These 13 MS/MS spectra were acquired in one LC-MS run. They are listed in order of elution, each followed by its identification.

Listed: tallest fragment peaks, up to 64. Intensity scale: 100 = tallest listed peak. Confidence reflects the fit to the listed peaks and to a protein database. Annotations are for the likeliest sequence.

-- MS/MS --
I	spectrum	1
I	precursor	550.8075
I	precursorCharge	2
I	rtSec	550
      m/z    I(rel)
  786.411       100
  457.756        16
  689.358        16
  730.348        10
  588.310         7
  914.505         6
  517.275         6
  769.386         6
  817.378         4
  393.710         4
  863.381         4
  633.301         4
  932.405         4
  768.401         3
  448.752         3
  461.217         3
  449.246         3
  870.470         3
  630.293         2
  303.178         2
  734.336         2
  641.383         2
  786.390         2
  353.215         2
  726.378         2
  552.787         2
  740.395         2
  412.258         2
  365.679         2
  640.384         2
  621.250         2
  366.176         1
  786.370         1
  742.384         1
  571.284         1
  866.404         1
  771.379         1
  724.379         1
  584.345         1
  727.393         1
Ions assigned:
  517.275 y5
  588.310 y6 +A
  689.358 y7 +T
  786.411 y8 +P
  393.710 y8++
  914.505 y9 +K
  457.756 y9++
  412.258 b4
  584.345 b6 +TA
  571.284 y6-NH3
  768.401 y8-H2O
  769.386 y8-NH3
  448.752 y9-H2O++
  449.246 y9-NH3++
Peptide: SVKPTAGGLDR, probability 0.99
Modifications: none | Molecular formula: C46H81N15O16 | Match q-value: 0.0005

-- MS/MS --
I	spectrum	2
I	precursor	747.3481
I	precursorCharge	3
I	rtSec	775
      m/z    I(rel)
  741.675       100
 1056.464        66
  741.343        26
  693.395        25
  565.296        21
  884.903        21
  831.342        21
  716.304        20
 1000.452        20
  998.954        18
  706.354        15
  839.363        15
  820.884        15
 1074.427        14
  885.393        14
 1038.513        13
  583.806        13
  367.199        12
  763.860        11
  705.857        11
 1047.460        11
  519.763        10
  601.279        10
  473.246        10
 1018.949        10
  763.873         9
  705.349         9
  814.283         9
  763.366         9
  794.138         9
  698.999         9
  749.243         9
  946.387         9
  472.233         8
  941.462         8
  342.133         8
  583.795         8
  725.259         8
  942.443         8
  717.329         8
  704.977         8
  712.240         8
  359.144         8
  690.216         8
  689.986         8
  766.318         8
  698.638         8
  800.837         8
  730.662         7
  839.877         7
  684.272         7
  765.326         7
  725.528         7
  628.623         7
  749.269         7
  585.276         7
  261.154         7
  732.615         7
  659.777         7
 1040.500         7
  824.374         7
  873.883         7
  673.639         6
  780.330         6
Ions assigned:
  367.199 y3 +YGK
  565.296 y5 +PT
  693.395 y6 +K
  1038.513 y9 +DTE
  519.763 y9++
  583.806 y10++ +K
  705.349 y12++ +NE
  884.903 y15++ +EDD
  998.954 y17++ +DI
  1056.464 y18++ +D
  472.233 b4
  601.279 b5 +E
  716.304 b6 +D
  831.342 b7 +D
  1074.427 b9 +NE
  1018.949 b17++
  1047.460 b18++ +G
  342.133 b3-NH3
  765.326 b13-H2O++
  741.343 prec-H2O+++
  741.675 prec-NH3+++
  705.857 y12++ iso1
  706.354 y12++ iso2
Peptide: KDDIEDDNEKDTEKPTYGK, probability 0.99
Modifications: none | Molecular formula: C93H146N24O40 | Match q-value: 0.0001

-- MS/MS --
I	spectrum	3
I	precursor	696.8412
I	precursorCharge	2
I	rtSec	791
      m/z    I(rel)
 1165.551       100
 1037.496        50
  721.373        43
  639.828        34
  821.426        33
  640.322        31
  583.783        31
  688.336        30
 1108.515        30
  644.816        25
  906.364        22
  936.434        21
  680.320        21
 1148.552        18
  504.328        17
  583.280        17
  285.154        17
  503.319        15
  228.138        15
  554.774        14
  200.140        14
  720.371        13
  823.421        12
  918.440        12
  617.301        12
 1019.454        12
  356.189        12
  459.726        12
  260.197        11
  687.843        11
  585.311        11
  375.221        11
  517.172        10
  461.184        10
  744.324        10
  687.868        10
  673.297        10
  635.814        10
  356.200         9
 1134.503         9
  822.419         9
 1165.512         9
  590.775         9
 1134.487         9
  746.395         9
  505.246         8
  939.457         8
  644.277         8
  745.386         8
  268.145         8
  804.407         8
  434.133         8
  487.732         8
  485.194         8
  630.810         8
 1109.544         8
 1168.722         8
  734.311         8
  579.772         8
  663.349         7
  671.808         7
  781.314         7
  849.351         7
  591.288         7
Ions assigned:
  260.197 y2 +IK
  375.221 y3 +D
  503.319 y4 +K
  663.349 y5 +C[Carbamidomethyl]
  720.371 y6 +G
  821.426 y7 +T
  936.434 y8 +D
  1037.496 y9 +T
  1108.515 y10 +A
  554.774 y10++
  1165.551 y11 +G
  583.280 y11++
  639.828 y12++ +I
  228.138 b2 +NI
  285.154 b3 +G
  356.189 b4 +A
  804.407 y7-NH3
  918.440 y8-H2O
  459.726 y8-H2O++
  630.810 y12-H2O++
  200.140 a2
  687.843 prec-H2O++
  688.336 prec-NH3++
  434.133 int(DTGC[Carbamidomethyl])
  461.184 int(GC[Carbamidomethyl]KD)
Peptide: NIGATDTGC[Carbamidomethyl]KDIK, probability 0.99
Modifications: carbamidomethylation on C9 | Molecular formula: C56H97N17O22S | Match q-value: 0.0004

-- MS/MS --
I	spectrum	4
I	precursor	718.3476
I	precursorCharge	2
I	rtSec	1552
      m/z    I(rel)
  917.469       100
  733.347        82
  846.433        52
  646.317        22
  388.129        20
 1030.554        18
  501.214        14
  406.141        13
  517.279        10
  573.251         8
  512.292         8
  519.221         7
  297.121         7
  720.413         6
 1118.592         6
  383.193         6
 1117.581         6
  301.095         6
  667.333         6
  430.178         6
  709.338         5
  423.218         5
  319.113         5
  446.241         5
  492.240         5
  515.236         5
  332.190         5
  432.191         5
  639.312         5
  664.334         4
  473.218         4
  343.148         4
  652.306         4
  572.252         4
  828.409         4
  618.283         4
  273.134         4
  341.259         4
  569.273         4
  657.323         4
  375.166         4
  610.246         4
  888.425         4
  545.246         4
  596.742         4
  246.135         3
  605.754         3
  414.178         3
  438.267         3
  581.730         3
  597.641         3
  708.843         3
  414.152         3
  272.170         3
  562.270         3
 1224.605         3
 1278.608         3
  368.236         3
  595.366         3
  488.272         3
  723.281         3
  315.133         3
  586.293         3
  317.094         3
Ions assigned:
  332.190 y3 +ANK
  446.241 y4 +N
  517.279 y5 +A
  646.317 y6 +E
  733.347 y7 +S
  846.433 y8 +L
  917.469 y9 +A
  1030.554 y10 +I
  1117.581 y11 +S
  639.312 y12++ +C[Carbamidomethyl]
  319.113 b3 +ASC[Carbamidomethyl]
  406.141 b4 +S
  519.221 b5 +I
  828.409 y8-H2O
  301.095 b3-H2O
  388.129 b4-H2O
  501.214 b5-H2O
  572.252 b6-H2O
  709.338 prec-H2O++
  297.121 int(EAN-H2O)
  315.133 int(EAN)
  432.191 int(C[Carbamidomethyl]SIA)
  1118.592 y11 iso1
Peptide: ASC[Carbamidomethyl]SIALSEANANK, probability 0.99
Modifications: carbamidomethylation on C3 | Molecular formula: C57H98N18O23S | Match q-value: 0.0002

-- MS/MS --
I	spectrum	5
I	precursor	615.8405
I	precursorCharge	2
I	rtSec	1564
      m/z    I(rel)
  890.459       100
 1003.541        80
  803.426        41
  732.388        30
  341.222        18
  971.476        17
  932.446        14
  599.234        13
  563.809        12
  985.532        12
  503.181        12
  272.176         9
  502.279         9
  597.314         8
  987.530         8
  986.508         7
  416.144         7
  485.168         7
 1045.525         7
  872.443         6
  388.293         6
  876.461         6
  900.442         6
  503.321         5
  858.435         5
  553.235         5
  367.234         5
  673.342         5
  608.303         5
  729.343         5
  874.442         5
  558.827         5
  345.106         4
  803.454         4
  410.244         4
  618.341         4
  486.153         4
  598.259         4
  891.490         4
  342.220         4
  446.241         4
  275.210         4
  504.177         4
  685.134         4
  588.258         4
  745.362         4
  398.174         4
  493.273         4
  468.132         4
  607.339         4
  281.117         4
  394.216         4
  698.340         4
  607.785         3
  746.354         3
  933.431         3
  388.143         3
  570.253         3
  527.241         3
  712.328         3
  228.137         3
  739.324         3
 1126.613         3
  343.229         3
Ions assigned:
  275.210 y2 +KK
  388.293 y3 +L
  503.321 y4 +D
  618.341 y5 +D
  732.388 y6 +N
  803.426 y7 +A
  890.459 y8 +S
  1003.541 y9 +L
  502.279 y9++
  558.827 y10++ +L
  228.137 b2 +NL
  341.222 b3 +L
  872.443 y8-H2O
  985.532 y9-H2O
  986.508 y9-NH3
  493.273 y9-H2O++
  410.244 b4-H2O
  345.106 int(NDD)
  416.144 int(ANDD)
Peptide: NLLSANDDLKK, probability 0.99
Modifications: none | Molecular formula: C52H91N15O19 | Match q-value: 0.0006

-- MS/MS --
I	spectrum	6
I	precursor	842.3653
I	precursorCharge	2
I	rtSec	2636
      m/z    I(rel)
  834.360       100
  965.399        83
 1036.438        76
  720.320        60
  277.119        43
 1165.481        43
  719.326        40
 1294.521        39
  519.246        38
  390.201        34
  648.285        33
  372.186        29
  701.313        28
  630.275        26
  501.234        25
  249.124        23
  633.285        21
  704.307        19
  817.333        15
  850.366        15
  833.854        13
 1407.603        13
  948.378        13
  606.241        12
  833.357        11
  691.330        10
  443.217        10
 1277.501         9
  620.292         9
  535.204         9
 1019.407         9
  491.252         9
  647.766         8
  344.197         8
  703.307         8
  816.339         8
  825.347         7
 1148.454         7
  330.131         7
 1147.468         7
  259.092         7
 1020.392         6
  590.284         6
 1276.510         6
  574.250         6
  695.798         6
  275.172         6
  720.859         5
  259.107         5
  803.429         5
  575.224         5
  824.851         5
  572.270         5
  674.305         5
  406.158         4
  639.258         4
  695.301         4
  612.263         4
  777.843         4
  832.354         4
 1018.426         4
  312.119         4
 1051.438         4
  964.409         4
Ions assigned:
  275.172 y3 +GAK
  633.285 y6 +NED
  720.320 y7 +S
  834.360 y8 +N
  965.399 y9 +M
  1036.438 y10 +A
  647.766 y12++ +EE
  1407.603 y13 +I
  704.307 y13++
  777.843 y14++ +F
  277.119 b2 +EF
  390.201 b3 +I
  519.246 b4 +E
  648.285 b5 +E
  719.326 b6 +A
  850.366 b7 +M
  964.409 b8 +N
  1051.438 b9 +S
  1165.481 b10 +N
  1294.521 b11 +E
  372.186 y4-H2O
  817.333 y8-NH3
  948.378 y9-NH3
  1018.426 y10-H2O
  1019.407 y10-NH3
  639.258 y12-NH3++
  695.301 y13-H2O++
  695.798 y13-NH3++
  259.107 b2-H2O
  501.234 b4-H2O
  630.275 b5-H2O
  701.313 b6-H2O
  832.354 b7-H2O
  1147.468 b10-H2O
  1148.454 b10-NH3
  1276.510 b11-H2O
  1277.501 b11-NH3
  249.124 a2
  491.252 a4
  620.292 a5
  691.330 a6
  833.357 prec-H2O++
  833.854 prec-NH3++
  259.092 int(EE)
  312.119 int(EEA-H2O)
  330.131 int(EEA)
  443.217 int(IEEA)
Peptide: EFIEEAMNSNEDGAK, probability 0.99
Modifications: none | Molecular formula: C69H106N18O29S | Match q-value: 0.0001

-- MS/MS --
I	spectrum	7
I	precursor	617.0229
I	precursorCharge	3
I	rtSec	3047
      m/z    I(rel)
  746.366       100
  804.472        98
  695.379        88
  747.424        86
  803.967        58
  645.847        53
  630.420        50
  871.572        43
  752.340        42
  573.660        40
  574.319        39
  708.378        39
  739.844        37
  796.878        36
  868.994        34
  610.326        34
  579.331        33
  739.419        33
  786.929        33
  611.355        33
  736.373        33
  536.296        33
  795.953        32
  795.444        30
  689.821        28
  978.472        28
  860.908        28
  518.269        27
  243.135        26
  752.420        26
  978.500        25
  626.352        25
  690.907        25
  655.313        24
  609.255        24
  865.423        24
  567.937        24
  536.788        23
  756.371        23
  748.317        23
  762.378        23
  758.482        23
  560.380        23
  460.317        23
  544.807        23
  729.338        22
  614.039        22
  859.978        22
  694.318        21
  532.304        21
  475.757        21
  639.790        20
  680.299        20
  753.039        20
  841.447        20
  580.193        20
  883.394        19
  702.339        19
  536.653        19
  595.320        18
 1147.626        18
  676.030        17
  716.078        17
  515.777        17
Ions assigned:
  460.317 y4
  630.420 y6 +AV
  758.482 y7 +Q
  871.572 y8 +L
  626.352 y11++ +QDH
  747.424 y13++ +NK
  803.967 y14++ +I
  579.331 y15+++ +E
  243.135 b2 +LE
  841.447 b7
  978.500 b8 +H
  610.326 b10++ +LQ
  645.847 b11++ +A
  695.379 b12++ +V
  795.444 b14++ +LS
  859.978 y15-NH3++
  786.929 b14-NH3++
  611.355 prec-NH3+++
  795.953 b14++ iso1
  804.472 y14++ iso1
Peptide: LEINKQDHLQAVLSLK, probability 0.99
Modifications: none | Molecular formula: C82H141N23O25 | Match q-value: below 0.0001

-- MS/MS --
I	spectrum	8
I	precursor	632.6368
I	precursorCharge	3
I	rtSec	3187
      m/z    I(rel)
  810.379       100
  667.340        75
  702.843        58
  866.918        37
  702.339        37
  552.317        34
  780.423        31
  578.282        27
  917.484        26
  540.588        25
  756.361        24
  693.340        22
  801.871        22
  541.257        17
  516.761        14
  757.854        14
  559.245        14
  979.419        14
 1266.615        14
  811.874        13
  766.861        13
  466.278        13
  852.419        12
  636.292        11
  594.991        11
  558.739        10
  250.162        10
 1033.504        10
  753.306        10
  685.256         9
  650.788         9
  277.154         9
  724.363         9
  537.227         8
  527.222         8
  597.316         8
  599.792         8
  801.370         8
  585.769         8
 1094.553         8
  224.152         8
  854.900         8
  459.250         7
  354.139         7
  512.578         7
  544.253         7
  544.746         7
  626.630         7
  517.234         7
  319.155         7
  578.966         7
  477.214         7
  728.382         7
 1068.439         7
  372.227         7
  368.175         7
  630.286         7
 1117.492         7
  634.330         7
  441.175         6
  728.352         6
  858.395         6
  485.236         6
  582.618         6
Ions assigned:
  552.317 y4
  667.340 y5 +D
  780.423 y6 +L
  917.484 y7 +H
  459.250 y7++
  516.761 y8++ +D
  1266.615 y10 +SF
  702.339 y11++ +H
  766.861 y12++ +E
  810.379 y13++ +S
  540.588 y13+++
  866.918 y14++ +L
  578.282 y14+++
  277.154 b2 +YL
  630.286 b5 +SEH
  979.419 b8 +SFD
  558.739 b9++ +H
  372.227 y3-NH3
  693.340 y11-H2O++
  757.854 y12-H2O++
  801.370 y13-H2O++
  858.395 y14-NH3++
  801.871 b13-H2O++
  626.630 prec-H2O+++
  354.139 int(SEH)
  441.175 int(SEHS)
  559.245 b9++ iso1
  702.843 y11++ iso1
Peptide: YLSEHSFDHLDYLTR, probability 0.99
Modifications: none | Molecular formula: C86H122N22O27 | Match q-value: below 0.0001
Likely interfering peptide: LQQFFNHHMFVLEQEEYKR (4+, m/z 631.56): y3 466.278, y5 724.363, y6 852.419, y8 1094.553

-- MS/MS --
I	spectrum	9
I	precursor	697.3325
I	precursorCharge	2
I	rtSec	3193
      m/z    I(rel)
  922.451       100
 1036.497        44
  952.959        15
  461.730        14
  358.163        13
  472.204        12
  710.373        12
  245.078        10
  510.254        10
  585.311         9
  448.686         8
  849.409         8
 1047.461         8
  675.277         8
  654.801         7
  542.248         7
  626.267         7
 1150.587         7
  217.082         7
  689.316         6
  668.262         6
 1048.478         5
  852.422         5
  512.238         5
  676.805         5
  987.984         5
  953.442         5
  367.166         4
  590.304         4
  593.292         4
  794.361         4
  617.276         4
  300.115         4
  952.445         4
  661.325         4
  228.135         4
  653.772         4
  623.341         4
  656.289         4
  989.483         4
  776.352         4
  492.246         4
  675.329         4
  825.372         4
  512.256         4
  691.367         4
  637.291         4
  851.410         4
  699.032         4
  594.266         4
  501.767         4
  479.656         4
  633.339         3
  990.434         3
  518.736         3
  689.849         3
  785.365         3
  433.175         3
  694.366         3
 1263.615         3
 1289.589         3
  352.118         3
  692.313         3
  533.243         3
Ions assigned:
  510.254 y4
  623.341 y5 +L
  710.373 y6 +S
  922.451 y8 +PD
  461.730 y8++
  1036.497 y9 +N
  245.078 b2 +DE
  358.163 b3 +I
  472.204 b4 +N
  492.246 y4-H2O
  217.082 a2
  228.135 int(IN)
  542.248 int(PDSLE)
  689.316 int(PDSLEF)
Peptide: DEINPDSLEFSK, probability 0.99
Modifications: none | Molecular formula: C60H92N14O24 | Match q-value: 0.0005

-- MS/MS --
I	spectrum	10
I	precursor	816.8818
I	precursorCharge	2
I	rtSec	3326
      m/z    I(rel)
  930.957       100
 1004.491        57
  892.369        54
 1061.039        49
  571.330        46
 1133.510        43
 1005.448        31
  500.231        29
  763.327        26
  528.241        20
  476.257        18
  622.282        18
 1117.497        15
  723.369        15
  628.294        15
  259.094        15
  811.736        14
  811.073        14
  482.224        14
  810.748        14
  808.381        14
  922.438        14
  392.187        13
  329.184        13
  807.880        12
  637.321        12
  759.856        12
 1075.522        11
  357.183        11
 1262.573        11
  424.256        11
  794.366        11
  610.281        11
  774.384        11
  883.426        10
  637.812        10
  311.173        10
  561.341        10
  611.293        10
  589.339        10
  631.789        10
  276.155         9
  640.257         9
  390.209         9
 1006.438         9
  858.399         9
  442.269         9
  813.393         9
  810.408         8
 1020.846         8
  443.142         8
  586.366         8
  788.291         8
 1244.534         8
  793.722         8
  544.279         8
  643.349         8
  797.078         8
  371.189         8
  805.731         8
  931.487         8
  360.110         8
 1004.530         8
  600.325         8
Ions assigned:
  763.327 y6
  892.369 y7 +E
  1005.448 y8 +L
  1133.510 y9 +Q
  259.094 b2 +EE
  500.231 b4 +LQ
  628.294 b5 +Q
  1244.534 y10-NH3
  622.282 y10-H2O++
  482.224 b4-H2O
  610.281 b5-H2O
  723.369 b6-H2O
Peptide: EELQQLEEDDWAK, probability 0.90
Modifications: none | Molecular formula: C70H105N17O28 | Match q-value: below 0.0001

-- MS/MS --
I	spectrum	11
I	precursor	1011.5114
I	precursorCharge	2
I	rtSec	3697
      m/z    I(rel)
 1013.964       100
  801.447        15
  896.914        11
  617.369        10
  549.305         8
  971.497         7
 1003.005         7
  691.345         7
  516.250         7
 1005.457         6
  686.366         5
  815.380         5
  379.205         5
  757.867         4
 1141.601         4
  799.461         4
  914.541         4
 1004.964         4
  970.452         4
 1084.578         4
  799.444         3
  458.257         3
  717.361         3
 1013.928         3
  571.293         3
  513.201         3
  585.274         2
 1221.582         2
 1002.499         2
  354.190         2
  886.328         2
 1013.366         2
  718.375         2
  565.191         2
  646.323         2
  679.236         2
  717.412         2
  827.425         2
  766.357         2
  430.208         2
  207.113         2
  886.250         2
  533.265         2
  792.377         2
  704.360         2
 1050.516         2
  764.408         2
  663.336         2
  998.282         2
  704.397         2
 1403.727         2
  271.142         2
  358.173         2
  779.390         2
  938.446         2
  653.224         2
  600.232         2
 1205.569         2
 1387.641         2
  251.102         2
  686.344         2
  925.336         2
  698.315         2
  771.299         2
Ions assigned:
  617.369 y5
  704.397 y6 +S
  801.447 y7 +P
  914.541 y8 +L
  271.142 b3 +QAA
  691.345 b7
  1221.582 b12
  549.305 y10-H2O++
  516.250 b5-NH3
  1387.641 b14-H2O
  1002.499 prec-H2O++
  1003.005 prec-NH3++
Peptide: QAAVYSATDSNLPSPPYLK, probability 0.90
Modifications: none | Molecular formula: C91H140N22O30 | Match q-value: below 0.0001

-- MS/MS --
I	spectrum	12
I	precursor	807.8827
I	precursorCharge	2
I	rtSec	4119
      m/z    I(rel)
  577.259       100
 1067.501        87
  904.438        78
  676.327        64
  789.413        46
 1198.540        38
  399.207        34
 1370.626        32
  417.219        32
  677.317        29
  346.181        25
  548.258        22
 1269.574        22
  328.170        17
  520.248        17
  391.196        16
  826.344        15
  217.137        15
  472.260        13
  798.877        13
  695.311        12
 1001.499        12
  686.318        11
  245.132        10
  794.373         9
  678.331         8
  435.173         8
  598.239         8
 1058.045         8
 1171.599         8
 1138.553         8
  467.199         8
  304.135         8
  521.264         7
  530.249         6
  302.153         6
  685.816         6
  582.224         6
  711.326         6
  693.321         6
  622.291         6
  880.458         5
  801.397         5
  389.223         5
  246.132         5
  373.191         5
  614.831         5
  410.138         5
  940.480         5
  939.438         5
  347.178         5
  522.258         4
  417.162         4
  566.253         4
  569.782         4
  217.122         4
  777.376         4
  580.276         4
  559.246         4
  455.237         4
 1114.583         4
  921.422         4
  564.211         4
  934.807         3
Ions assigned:
  391.196 y3 +TDR
  577.259 y5 +GE
  676.327 y6 +V
  789.413 y7 +L
  904.438 y8 +D
  1067.501 y9 +Y
  1198.540 y10 +M
  1269.574 y11 +A
  1370.626 y12 +T
  685.816 y12++
  245.132 b2 +MI
  346.181 b3 +T
  417.219 b4 +A
  548.258 b5 +M
  711.326 b6 +Y
  826.344 b7 +D
  939.438 b8 +L
  559.246 y5-H2O
  328.170 b3-H2O
  399.207 b4-H2O
  530.249 b5-H2O
  921.422 b8-H2O
  217.137 a2
  389.223 a4
  798.877 prec-H2O++
  304.135 int(TAM)
  410.138 int(MYD)
  467.199 int(TAMY)
Peptide: MITAMYDLVGETDR, probability 0.99
Modifications: none | Molecular formula: C68H111N17O24S2 | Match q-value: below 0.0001

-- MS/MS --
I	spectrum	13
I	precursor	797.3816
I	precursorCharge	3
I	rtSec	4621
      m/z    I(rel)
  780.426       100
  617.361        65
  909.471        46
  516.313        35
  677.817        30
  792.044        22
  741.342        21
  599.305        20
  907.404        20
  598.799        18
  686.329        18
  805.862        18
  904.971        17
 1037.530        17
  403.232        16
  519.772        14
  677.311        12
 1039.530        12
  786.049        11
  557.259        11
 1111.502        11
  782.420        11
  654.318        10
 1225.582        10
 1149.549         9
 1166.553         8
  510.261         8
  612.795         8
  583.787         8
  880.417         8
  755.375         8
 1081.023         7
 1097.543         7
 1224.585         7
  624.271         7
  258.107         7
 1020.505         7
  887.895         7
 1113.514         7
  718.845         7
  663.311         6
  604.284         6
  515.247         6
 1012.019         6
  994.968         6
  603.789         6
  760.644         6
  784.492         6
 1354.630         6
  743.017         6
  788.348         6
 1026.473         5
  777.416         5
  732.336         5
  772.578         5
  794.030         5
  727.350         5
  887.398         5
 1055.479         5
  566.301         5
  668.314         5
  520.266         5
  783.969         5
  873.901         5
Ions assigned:
  403.232 y3 +LDR
  516.313 y4 +L
  617.361 y5 +T
  780.426 y6 +Y
  909.471 y7 +E
  1037.530 y8 +Q
  1166.553 y9 +E
  583.787 y9++
  624.271 b6
  907.404 b8 +PW
  1111.502 b10 +FG
  1224.585 b11 +L
  612.795 b11++
  677.311 b12++ +E
  741.342 b13++ +Q
  805.862 b14++ +E
  887.398 b15++ +Y
  1020.505 y8-NH3
  510.261 y8-H2O++
  1149.549 y9-NH3
  603.789 b11-H2O++
  604.284 b11-NH3++
  668.314 b12-H2O++
  732.336 b13-H2O++
  258.107 int(EQ)
  887.895 b15++ iso1
  1225.582 b11 iso1
Peptide: AATDQHPWFGLEQEYTLLDR, probability 0.99
Modifications: none | Molecular formula: C108H156N28O34 | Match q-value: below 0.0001

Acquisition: Sample: Adineta vaga. Sample details: material: whole animal soluble protein extract. The proteins were cleaved with trypsin. Acquisition was done on timsTOF Pro.